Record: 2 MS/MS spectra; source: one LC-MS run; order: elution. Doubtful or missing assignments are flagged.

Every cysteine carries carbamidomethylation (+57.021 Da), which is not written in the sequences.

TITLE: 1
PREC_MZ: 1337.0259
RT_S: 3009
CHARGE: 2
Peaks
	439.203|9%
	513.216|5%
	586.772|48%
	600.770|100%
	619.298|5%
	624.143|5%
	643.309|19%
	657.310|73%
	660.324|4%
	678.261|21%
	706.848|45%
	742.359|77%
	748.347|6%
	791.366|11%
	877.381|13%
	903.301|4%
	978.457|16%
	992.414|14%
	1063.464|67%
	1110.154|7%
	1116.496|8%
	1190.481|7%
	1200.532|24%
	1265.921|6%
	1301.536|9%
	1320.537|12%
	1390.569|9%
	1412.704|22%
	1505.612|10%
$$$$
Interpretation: unassigned

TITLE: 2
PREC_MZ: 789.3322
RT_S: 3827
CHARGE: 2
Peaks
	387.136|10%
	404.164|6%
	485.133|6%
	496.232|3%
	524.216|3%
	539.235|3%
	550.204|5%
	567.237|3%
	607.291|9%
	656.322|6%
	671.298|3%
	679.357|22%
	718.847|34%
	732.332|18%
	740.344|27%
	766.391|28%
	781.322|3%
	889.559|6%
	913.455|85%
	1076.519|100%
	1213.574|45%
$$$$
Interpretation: not identified

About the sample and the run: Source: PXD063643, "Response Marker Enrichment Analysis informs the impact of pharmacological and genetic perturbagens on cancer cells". Material from Homo sapiens was analysed. Recorded for this sample: strain: MV4-11; material: acute myeloid leukaemia cell line cells; health: acute myeloid leukaemia; treatment: cytarabine; dose: 2 µM; time: 24 h; extract: phosphopeptide enrichment (TiO2). Protein cleavage by trypsin. For these measurements the instrument was Q Exactive.